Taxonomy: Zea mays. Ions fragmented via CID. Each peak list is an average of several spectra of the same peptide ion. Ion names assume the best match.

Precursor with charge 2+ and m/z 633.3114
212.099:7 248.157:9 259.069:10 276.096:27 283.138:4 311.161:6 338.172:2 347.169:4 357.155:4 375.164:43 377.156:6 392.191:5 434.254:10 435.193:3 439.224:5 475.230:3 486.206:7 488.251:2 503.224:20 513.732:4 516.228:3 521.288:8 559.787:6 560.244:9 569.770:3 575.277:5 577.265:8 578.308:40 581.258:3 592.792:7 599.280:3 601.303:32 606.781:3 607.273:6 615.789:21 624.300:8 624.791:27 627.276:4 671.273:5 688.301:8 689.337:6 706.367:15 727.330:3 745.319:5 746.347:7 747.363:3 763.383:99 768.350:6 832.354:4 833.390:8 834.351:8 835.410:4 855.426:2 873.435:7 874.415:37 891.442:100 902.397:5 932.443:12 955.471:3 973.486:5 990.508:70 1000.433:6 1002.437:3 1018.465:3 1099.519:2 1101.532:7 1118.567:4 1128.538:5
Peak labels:
y2 +TK: 248.157
y4 +SV: 434.254
y5 +S: 521.288
y6 +G: 578.308
y7 +Q: 706.367
y8 +G: 763.383
y9 +Q: 891.442
y10 +V: 990.508
y11 +Q: 1118.567
y11^2: 559.787
b2 +M(ox)Q: 276.096
b3 +V: 375.164
b4 +Q: 503.224
b5 +G: 560.244
b6 +Q: 688.301
b7 +G: 745.319
b8 +S: 832.354
b10 +SV: 1018.465
y7-NH3: 689.337
y9-H2O: 873.435
y9-NH3: 874.415
y10-NH3: 973.486
y11-NH3: 1101.532
b2-CH4SO: 212.099
b2-NH3: 259.069
b3-H2O: 357.155
b4-CH4SO: 439.224
b6-NH3: 671.273
b8-CH4SO: 768.350
b10-H2O: 1000.433
a3: 347.169
a4: 475.230
p-CH4SO^2: 601.303
p-H2O^2: 624.300
p-NH3^2: 624.791
Peptide call: M(ox)QVQGQGSSVTK
P(correct): 99%
Chemical formula: C50H88N16O20S; Theoretical neutral mass: 1264.6082 Da; Cleavages seen: 9 of 11; Residues whose order the peaks leave open: S9-V10, T11-K12